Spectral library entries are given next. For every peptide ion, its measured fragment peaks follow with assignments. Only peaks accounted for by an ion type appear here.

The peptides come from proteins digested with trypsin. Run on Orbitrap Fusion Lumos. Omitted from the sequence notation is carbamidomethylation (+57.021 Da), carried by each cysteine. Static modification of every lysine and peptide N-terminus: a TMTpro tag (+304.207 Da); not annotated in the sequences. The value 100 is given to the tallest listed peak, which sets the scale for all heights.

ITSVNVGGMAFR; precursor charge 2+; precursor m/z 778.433
175.119 25 y(1)
305.160 14 y(2)-NH3
305.214 42 tag ion
376.198 7 y(3)-NH3
390.303 46 a(1)
418.298 80 b(1)
519.346 20 b(2)
606.378 17 b(3)
638.307 17 y(6)
705.444 16 b(4)
769.424 11 precursor-H2O++
819.489 28 b(5)
834.389 12 y(8)-NH3
851.415 19 y(8)
918.558 12 b(6)
950.485 14 y(9)
1032.598 21 b(8)
1037.518 28 y(10)
1138.566 100 y(11)
1163.642 8 b(9)
1234.675 8 b(10)
Match confidence: 99%

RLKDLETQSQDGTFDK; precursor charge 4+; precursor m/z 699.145
305.214 25 tag ion
374.580 19 b(4)+++
451.320 67 y(1)
560.665 11 b(9)+++
561.369 33 b(4)++
566.346 100 y(2)
641.698 50 b(11)+++
660.705 22 b(12)+++
713.414 62 y(3)
796.982 13 b(8)++
797.485 15 b(8)++ iso1
814.461 13 y(4)
840.494 12 b(9)++
871.483 21 y(5)
904.524 8 b(10)++
962.041 15 b(11)++
986.513 17 y(6)
990.550 9 b(12)++
1032.068 6 b(13)-H2O++
Match confidence: 99%